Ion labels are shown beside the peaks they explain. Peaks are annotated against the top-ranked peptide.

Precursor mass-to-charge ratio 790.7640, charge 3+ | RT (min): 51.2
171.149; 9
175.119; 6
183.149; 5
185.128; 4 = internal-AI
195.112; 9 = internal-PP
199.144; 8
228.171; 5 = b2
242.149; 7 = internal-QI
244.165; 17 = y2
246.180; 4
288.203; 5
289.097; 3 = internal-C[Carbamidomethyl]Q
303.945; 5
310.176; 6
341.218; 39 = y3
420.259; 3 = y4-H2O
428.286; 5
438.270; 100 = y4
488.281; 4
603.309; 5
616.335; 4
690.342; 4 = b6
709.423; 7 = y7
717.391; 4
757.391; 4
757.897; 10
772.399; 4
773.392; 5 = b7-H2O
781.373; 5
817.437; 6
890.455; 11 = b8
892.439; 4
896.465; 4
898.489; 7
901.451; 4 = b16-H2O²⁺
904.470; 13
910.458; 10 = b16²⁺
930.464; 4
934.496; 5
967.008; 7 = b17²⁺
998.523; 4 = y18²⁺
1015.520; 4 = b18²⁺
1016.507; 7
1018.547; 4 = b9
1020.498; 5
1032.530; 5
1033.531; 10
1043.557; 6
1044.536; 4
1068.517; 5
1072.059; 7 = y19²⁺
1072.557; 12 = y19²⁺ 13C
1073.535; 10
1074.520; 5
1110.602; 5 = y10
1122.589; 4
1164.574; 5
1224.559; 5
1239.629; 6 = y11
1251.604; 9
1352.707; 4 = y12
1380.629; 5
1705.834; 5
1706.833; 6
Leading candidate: KVFEGETVKLEC[Carbamidomethyl]QISAIPPPK
Assignment confidence: confident
Mass error: +1.6 ppm; Matched intensity: 55%; Bond coverage: 12 of 20; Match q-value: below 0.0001; Organism: Mus musculus; Precursor neutral mass: 2369.270 Da; Residues the ladder does not order: K1-V2, E4-E6, T7-V8, C12-I14, S15-A16, P20-K21
Another precursor seems to contribute: VVESMQSTLDAEIR [z=2] - y1 175.12 | b2 199.14 | y2 288.20 | y4 488.28 | y5 603.31 | y7 817.44 | y8 904.47 | y9 1032.53

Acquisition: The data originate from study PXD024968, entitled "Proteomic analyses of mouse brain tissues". Species: Mus musculus. Digestion: trypsin. Spectra were recorded on Q Exactive HF using HCD fragmentation.